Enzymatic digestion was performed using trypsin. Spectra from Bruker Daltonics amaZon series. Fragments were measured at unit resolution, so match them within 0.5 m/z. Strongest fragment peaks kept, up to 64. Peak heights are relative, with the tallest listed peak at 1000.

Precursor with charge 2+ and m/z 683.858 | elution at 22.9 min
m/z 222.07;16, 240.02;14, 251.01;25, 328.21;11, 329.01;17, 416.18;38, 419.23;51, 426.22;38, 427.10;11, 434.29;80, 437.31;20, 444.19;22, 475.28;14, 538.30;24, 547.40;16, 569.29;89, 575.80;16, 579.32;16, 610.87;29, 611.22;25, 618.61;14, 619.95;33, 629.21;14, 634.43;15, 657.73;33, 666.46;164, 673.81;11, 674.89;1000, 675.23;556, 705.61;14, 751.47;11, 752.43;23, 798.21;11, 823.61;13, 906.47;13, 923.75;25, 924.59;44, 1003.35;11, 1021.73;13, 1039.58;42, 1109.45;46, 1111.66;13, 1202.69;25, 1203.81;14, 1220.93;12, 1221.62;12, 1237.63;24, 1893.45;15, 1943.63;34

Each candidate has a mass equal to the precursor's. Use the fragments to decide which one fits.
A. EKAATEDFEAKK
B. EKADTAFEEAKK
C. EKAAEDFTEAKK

Select B (EKADTAFEEAKK). Matching b and y ions: 7 for A, 10 for B and 8 for C.

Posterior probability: 0.99
Fragment annotation:
| m/z | ion |
|---|---|
| 416.18 | a4 |
| 426.22 | b4-18 |
| 444.19 | b4 |
| 475.28 | y4 |
| 674.89 | prec-18^2+ |
| 1109.45 | y10 |
| 1202.69 | b11-18 |
| 1203.81 | b11-18 isotope |
| 1237.63 | y11 |